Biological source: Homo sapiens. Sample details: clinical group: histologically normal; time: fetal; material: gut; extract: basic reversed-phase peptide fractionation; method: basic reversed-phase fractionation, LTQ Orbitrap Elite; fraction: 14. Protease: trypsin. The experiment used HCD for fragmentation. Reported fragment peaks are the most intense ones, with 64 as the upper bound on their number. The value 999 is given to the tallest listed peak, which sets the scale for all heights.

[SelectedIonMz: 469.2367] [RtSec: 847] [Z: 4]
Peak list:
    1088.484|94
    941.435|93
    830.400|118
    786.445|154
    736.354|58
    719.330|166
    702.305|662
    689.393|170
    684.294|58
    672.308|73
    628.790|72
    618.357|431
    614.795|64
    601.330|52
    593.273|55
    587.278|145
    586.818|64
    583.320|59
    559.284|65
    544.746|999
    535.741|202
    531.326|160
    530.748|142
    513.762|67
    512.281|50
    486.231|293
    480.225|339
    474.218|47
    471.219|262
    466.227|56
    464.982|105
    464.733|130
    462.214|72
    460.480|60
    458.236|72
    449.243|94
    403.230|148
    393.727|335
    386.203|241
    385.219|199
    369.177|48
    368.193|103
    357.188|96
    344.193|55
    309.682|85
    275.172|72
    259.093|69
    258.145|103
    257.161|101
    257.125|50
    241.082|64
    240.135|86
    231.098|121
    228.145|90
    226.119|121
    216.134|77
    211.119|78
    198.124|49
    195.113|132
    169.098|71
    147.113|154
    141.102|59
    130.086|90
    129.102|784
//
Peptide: AREETDKEEPASKQQK - near certain, 99%
Mods: none; Chemical formula: C76H128N24O31; Calculated monoisotopic mass: 1872.9177 Da; Error: -0.0 ppm; Share of listed intensity explained: 88%; Cleavages seen: 14 of 15; Protein: Lupus La protein (SSB, P05455); Residues: 385-400; Residues the ladder does not order: A1-R2
Identified fragments: [(147.113, "y1"), (275.172, "y2"), (403.230, "y3"), (531.326, "y4"), (618.357, "y5"), (309.682, "y5++"), (689.393, "y6"), (786.445, "y7"), (393.727, "y7++"), (586.818, "y10++"), (228.145, "b2"), (357.188, "b3"), (486.231, "b4"), (587.278, "b5"), (702.305, "b6"), (830.400, "b7"), (480.225, "b8++"), (1088.484, "b9"), (544.746, "b9++"), (593.273, "b10++"), (628.790, "b11++"), (672.308, "b12++"), (736.354, "b13++"), (129.102, "y1-H2O"), (130.086, "y1-NH3"), (257.161, "y2-H2O"), (258.145, "y2-NH3"), (385.219, "y3-H2O"), (386.203, "y3-NH3"), (601.330, "y5-NH3"), (449.243, "y8-H2O++"), (513.762, "y9-H2O++"), (211.119, "b2-NH3"), (684.294, "b6-H2O"), (941.435, "b8-H2O"), (471.219, "b8-H2O++"), (535.741, "b9-H2O++"), (458.236, "a4"), (559.284, "a5"), (464.733, "precursor-H2O++++"), (464.982, "precursor-NH3++++"), (141.102, "internal PA-CO"), (169.098, "internal PA"), (198.124, "internal SK-H2O"), (216.134, "internal SK"), (231.098, "internal ET"), (241.082, "internal EE-H2O"), (257.125, "internal QQ"), (259.093, "internal EE"), (344.193, "internal SKQ"), (474.218, "internal ETDK"), (512.281, "internal PASKQ")]